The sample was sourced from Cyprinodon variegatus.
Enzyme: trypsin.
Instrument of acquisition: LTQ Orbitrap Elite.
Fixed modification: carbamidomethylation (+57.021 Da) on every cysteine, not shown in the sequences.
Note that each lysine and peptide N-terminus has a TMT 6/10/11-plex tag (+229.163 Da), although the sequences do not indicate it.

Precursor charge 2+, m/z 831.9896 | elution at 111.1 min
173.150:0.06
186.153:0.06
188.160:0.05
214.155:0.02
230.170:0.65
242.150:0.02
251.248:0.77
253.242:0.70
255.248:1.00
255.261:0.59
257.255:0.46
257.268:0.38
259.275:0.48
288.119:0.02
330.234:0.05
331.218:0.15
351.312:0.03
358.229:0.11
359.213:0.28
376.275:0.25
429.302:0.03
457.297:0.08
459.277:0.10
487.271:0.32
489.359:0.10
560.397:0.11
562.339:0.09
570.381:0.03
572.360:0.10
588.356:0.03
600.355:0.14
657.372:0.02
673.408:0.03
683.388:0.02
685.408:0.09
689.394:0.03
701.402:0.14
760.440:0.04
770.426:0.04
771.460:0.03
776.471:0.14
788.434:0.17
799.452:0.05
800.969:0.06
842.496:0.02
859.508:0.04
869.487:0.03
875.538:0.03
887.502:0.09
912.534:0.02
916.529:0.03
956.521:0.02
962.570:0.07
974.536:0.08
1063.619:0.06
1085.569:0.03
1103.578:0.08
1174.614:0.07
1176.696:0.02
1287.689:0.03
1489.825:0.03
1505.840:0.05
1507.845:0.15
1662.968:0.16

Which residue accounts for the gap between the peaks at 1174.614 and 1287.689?
The interval measures 113.075 and matches leucine or isoleucine (L/I), residue mass 113.084.

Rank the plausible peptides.
1. EQLTSVSEALK (almost certain, 99%)

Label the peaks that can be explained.
376.275 y1, 489.359 y2, 560.397 y3, 776.471 y5, 875.538 y6, 962.570 y7, 1063.619 y8, 1176.696 y9, 359.213 b1, 487.271 b2, 600.355 b3, 701.402 b4, 788.434 b5, 887.502 b6, 974.536 b7, 1103.578 b8, 1174.614 b9, 1287.689 b10, 683.388 b4-18, 770.426 b5-18, 869.487 b6-18, 956.521 b7-18, 1085.569 b8-18, 331.218 a1, 459.277 a2, 572.360 a3, 673.408 a4, 760.440 a5, 859.508 a6, 1662.968 p, 288.119 int(SEA), 230.170 whole tag
Likely also present: QVLDNLTM(ox)EK, 2+, precursor 832.97. Ions: 457.297 b2, 570.381 b3, 685.408 b4, 799.452 b5, 912.534 b6